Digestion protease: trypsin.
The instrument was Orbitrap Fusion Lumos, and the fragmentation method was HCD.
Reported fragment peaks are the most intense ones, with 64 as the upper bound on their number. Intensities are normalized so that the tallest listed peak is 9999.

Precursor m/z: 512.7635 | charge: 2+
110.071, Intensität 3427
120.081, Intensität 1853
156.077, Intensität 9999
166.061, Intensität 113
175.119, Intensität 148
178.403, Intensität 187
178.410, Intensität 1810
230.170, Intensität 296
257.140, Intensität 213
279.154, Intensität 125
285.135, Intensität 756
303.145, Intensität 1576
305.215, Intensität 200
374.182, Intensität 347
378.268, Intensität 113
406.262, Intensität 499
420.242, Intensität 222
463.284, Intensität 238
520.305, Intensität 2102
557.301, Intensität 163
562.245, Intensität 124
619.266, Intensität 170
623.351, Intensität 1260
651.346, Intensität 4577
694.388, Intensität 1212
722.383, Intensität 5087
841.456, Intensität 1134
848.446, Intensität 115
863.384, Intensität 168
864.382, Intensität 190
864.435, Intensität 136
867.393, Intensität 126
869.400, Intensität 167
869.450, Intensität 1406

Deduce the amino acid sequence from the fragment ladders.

Precursor: m/z 512.7635; charge: 2+; neutral mass: 1023.512 Da.

Reading the y ions from the C-terminus, with water plus a proton (19.018) as the start:
y1 156.077: +137.059 = H
y2 303.145: +147.068 = F
y3 374.182: +71.037 = A
y5 562.245: +188.063 = a gap, perhaps G + M, or S + T
y6 619.266: +57.021 = G
Last y ion to MH+: 405.25 = T with the terminal +304.21

b ions: N-terminus first, starting mass one proton (1.007):
b1 406.262: +405.255 = T with the terminal +304.21
b2 463.284: +57.022 = G
b3 520.305: +57.021 = G
b4 651.346: +131.041 = M
b5 722.383: +71.037 = A
b6 869.450: +147.067 = F
Last b ion to MH+ minus water: 137.06 = H

Sequence matched: [TMTpro]-TGGMAFH (theoretical mass 1023.513 Da).

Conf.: secure
Fragment assignments:
Imm-H: 110.07
Imm-F: 120.08
y(1): 156.08
y(2)-H2O: 285.14
y(2): 303.15
whole tag: 305.22
y(3): 374.18
a(1): 378.27
b(1): 406.26
b(2): 463.28
b(3): 520.31
y(5): 562.25
y(6): 619.27
a(4): 623.35
b(4): 651.35
a(5): 694.39
b(5): 722.38
a(6): 841.46
b(6): 869.45